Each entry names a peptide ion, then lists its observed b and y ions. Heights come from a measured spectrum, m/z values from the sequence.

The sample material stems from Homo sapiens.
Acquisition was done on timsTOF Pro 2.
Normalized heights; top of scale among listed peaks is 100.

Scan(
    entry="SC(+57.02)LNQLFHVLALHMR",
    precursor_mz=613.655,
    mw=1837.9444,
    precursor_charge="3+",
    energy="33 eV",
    peaks=[(248.070, 65, "b2"), (306.159, 70, "y2"), (361.154, 66, "b3"), (443.218, 75, "y3"), (556.302, 57, "y4"), (562.313, 65, "y9²⁺"), (603.255, 44, "b5"), (627.340, 87, "y5"), (740.424, 100, "y6"), (796.448, 75, "y13²⁺"), (839.492, 39, "y7"), (976.551, 24, "y8")]
)

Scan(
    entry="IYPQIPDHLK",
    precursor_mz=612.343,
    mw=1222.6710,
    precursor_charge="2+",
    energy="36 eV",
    peaks=[(374.207, 81, "b3"), (397.256, 56, "y3"), (502.266, 40, "b4"), (512.283, 44, "y4"), (609.336, 100, "y5"), (722.420, 78, "y6"), (850.478, 25, "y7"), (947.531, 100, "y8")]
)

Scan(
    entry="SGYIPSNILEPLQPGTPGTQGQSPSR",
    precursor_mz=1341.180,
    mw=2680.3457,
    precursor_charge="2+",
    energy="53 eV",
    peaks=[(446.236, 100, "y4"), (631.316, 71, "y6"), (1074.547, 95, "b10"), (1412.742, 36, "b13"), (1607.814, 34, "y16")]
)

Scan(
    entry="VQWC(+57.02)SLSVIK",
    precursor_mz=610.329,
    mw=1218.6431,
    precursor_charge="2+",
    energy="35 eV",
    peaks=[(228.134, 22, "b2"), (260.197, 29, "y2"), (359.265, 34, "y3"), (414.214, 19, "b3"), (446.297, 30, "y4"), (559.381, 28, "y5"), (574.244, 19, "b4"), (646.413, 67, "y6"), (661.276, 11, "b5"), (806.444, 64, "y7"), (861.392, 17, "b7"), (960.461, 12, "b8"), (992.523, 100, "y8"), (1120.582, 14, "y9")]
)

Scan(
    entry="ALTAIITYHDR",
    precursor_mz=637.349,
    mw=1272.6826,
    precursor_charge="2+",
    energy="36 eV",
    peaks=[(357.213, 96, "b4"), (427.205, 51, "y3"), (470.297, 38, "b5"), (590.268, 71, "y4"), (691.316, 74, "y5"), (804.400, 100, "y6"), (847.492, 8, "b8"), (917.484, 59, "y7"), (988.521, 91, "y8"), (1089.569, 46, "y9")]
)

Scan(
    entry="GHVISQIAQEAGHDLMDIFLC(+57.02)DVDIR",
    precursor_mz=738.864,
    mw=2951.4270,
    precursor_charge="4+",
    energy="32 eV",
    peaks=[(288.203, 73, "y2"), (532.280, 100, "b10²⁺"), (617.325, 63, "y5"), (698.834, 15, "y11²⁺"), (777.356, 53, "y6"), (890.440, 22, "y7"), (901.928, 66, "b17²⁺"), (958.470, 75, "b18²⁺"), (1037.508, 30, "y8")]
)

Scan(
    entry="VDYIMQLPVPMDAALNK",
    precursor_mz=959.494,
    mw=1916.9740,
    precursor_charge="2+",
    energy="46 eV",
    peaks=[(261.156, 54, "y2"), (378.166, 35, "b3"), (445.277, 64, "y4"), (491.250, 45, "b4"), (516.314, 53, "y5"), (622.291, 71, "b5"), (631.341, 35, "y6"), (750.349, 35, "b6"), (859.434, 36, "y8"), (863.433, 100, "b7"), (958.503, 32, "y9"), (960.486, 43, "b8"), (1055.555, 99, "y10"), (1059.554, 41, "b9"), (1168.639, 13, "y11"), (1296.698, 30, "y12"), (1427.739, 33, "y13")]
)